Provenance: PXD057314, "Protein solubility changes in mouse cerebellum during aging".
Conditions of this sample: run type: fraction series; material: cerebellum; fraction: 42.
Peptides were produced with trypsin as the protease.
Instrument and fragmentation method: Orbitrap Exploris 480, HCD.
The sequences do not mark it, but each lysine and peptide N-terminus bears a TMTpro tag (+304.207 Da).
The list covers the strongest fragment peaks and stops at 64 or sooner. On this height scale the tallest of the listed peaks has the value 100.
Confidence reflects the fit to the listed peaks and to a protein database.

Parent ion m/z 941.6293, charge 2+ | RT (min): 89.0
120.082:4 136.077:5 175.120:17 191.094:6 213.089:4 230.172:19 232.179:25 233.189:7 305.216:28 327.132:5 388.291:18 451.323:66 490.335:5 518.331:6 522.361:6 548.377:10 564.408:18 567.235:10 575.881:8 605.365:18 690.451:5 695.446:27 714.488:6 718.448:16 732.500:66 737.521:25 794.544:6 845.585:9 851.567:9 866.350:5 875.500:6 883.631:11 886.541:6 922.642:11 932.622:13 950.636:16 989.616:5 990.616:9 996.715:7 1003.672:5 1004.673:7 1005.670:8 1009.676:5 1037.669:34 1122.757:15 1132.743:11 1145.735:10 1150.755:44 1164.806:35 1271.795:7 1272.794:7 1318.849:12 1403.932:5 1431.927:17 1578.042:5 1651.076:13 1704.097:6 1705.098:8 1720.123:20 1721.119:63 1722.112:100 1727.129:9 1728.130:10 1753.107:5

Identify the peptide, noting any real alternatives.
GGVSLPALKK
Assignment confidence: secure
Runners-up: none

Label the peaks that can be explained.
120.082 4 ?
136.077 5 ?
175.120 17 ?
191.094 6 ?
213.089 4 ?
230.172 19 ?
232.179 25 ?
233.189 7 ?
305.216 28 intact tag
327.132 5 ?
388.291 18 ?
451.323 66 y1
490.335 5 a3
518.331 6 b3
522.361 6 ?
548.377 10 ?
564.408 18 ?
567.235 10 ?
575.881 8 ?
605.365 18 b4
690.451 5 a5
695.446 27 ?
714.488 6 internal-PALK
718.448 16 b5
732.500 66 y8++
737.521 25 ?
794.544 6 ?
845.585 9 ?
851.567 9 ?
866.350 5 ?
875.500 6 ?
883.631 11 y2
886.541 6 b7
922.642 11 ?
932.622 13 parent-H2O++
950.636 16 ?
989.616 5 ?
990.616 9 ?
996.715 7 y3
1003.672 5 ?
1004.673 7 ?
1005.670 8 ?
1009.676 5 ?
1037.669 34 ?
1122.757 15 ?
1132.743 11 ?
1145.735 10 ?
1150.755 44 ?
1164.806 35 y5
1271.795 7 ?
1272.794 7 ?
1318.849 12 ?
1403.932 5 a9
1431.927 17 b9
1578.042 5 ?
1651.076 13 ?
1704.097 6 ?
1705.098 8 ?
1720.123 20 ?
1721.119 63 ?
1722.112 100 ?
1727.129 9 ?
1728.130 10 ?
1753.107 5 ?